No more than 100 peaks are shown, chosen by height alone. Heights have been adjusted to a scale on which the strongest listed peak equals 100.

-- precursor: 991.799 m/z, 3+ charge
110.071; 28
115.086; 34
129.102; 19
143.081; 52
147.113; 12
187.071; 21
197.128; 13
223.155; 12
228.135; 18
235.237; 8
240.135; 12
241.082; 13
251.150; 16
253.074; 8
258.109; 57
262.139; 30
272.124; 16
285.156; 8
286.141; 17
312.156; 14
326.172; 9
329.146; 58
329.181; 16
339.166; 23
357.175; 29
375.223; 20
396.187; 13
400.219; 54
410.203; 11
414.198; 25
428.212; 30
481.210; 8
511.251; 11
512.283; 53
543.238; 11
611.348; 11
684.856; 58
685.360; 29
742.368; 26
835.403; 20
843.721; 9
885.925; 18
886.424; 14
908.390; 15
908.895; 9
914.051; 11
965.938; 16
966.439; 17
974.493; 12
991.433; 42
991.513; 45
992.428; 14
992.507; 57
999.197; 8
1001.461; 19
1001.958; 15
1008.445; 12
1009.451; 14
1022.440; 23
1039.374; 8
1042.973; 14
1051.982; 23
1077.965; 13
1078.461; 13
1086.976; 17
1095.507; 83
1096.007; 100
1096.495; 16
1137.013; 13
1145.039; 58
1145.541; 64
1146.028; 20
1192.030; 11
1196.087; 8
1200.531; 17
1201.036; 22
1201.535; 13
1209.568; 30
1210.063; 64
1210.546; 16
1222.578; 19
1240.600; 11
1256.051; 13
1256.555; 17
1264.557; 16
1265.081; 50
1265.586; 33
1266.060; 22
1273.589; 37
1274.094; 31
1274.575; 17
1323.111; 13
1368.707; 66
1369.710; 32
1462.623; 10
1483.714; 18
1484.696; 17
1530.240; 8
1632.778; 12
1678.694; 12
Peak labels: 147.113: y1 | 262.139: y2 | 375.223: y3 | 512.283: y4 | 611.348: y5 | 1368.707: y12 | 684.856: y12 2+ | 1483.714: y13 | 742.368: y13 2+ | 835.403: y14 2+ | 885.925: y15 2+ | 965.938: y16 2+ | 1001.461: y17 2+ | 1051.982: y18 2+ | 1095.507: y19 2+ | 1145.039: y20 2+ | 1209.568: y21 2+ | 1273.589: y22 2+ | 1323.111: y23 2+ | 143.081: b2 | 272.124: b3 | 329.146: b4 | 428.212: b5 | 129.102: y1-H2O | 1042.973: y18-H2O 2+ | 1086.976: y19-NH3 2+ | 1200.531: y21-H2O 2+ | 1265.081: y22-NH3 2+ | 410.203: b5-H2O | 115.086: a2 | 400.219: a5 | 187.071: internal EG | 223.155: internal HI-CO | 228.135: internal VQ | 251.150: internal HI | 258.109: internal QE | 285.156: internal GVQ | 286.141: internal EGV | 339.166: internal VQE-H2O | 357.175: internal VQE | 414.198: internal EGVQ | 110.071: imm. H | 685.360: y12 2+ iso1 | 886.424: y15 2+ iso1 | 966.439: y16 2+ iso1 | 1001.958: y17 2+ iso1 | 1096.007: y19 2+ iso1 | 1145.541: y20 2+ iso1 | 1201.036: y21-H2O 2+ iso1 | 1201.535: y21-H2O 2+ iso2 | 1210.063: y21 2+ iso1 | 1265.586: y22-NH3 2+ iso1 | 1274.094: y22 2+ iso1 | 1369.710: y12 iso1
Best hit: AAEGVQEVSTAC[+57.0215]TWN[+0.9840]GRPC[+57.0215]SLSVHIDK
Confidence: 0.99
Modifications: carbamidomethylation on C12, deamidation on N15 and carbamidomethylation on C19
Intensity explained: 70%
Cleavages seen: 19 of 26
From protein: Alpha-1-syntrophin (SNTA1, Q13424)
Location: 403-429
Residues the ladder does not order: G16-S22

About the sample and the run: Species of origin: Homo sapiens. The sample: clinical group: histologically normal; time: adult; material: spinal cord; extract: basic reversed-phase peptide fractionation; method: basic reversed-phase fractionation, LTQ Orbitrap Elite; fraction: 07. Digestion was done with trypsin. MS2 fragmentation method: HCD.